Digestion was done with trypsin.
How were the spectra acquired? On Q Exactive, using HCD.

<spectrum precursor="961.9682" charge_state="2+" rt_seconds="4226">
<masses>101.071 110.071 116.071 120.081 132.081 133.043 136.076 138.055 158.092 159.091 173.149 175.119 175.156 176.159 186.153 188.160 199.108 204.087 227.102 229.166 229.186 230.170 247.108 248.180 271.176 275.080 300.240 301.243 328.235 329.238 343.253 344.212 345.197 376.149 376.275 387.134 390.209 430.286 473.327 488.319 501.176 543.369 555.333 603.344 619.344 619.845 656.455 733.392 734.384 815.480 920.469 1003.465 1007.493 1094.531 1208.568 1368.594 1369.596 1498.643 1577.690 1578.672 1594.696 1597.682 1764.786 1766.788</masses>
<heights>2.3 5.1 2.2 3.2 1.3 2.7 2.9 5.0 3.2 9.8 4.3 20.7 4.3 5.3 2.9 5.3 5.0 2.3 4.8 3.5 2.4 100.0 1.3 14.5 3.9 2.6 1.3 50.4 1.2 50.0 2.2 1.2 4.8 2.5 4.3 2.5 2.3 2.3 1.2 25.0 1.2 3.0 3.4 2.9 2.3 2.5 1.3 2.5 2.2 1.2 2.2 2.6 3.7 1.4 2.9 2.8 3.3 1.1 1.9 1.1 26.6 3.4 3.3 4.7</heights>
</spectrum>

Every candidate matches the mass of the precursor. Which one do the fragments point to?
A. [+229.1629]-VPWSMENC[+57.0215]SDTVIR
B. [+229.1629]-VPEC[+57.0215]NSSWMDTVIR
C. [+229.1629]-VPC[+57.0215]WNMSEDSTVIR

Choose B, [+229.1629]-VPEC[+57.0215]NSSWMDTVIR. The matched b and y ions number 5 for A, 13 for B and 4 for C.

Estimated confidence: 0.99
Peak assignments: 175.119 y(1) +R, 488.319 y(4) +TVI, 603.344 y(5) +D, 734.384 y(6) +M, 920.469 y(7) +W, 1007.493 y(8) +S, 1094.531 y(9) +S, 1208.568 y(10) +N, 1368.594 y(11) +C[+57.0215], 1594.696 y(13) +PE, 329.238 b(1) +[+229.1629]-V, 555.333 b(3) +PE, 1003.465 b(7), 158.092 y(1)-NH3, 271.176 y(2)-NH3, 301.243 a(1), 199.108 int. PE-CO, 227.102 int. PE, 275.080 int. C[+57.0215]N, 387.134 int. PEC[+57.0215], 501.176 int. PEC[+57.0215]N, 133.043 C(cam) immonium, 159.091 W immonium, 230.170 intact tag, 1369.596 y(11) 13C